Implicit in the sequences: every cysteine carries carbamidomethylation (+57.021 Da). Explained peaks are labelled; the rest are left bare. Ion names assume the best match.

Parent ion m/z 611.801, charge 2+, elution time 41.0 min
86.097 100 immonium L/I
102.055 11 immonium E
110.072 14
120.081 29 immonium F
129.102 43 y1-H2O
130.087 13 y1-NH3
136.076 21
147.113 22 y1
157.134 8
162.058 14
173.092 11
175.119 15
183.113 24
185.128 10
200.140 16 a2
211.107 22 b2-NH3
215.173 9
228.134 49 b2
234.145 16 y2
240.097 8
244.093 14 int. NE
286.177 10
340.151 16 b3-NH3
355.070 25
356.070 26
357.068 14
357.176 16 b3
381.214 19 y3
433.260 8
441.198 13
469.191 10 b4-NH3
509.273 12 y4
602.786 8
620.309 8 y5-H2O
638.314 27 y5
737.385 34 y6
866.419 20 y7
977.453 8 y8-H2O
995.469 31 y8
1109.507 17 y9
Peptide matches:
1) LNEEVEQFSK, 0.99
Chemical formula: C53H83N13O20
Calculated mass: 1221.5877 Da
Explained intensity: 70%
Taxon: Ectocarpus siliculosus
Neutral mass: 1221.587 Da

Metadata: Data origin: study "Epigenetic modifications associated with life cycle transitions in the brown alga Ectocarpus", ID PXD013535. This one is from Ectocarpus siliculosus. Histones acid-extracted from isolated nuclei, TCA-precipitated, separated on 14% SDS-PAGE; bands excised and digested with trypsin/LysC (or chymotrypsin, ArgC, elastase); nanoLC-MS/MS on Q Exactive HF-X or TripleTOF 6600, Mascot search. Conditions of this sample: strain: Ec32; material: histones from isolated nuclei; extract: acid-extracted histones, SDS-PAGE gel band, protease digest. Proteins were subjected to digestion with trypsin. How were the spectra acquired? On Q Exactive HF-X, using HCD.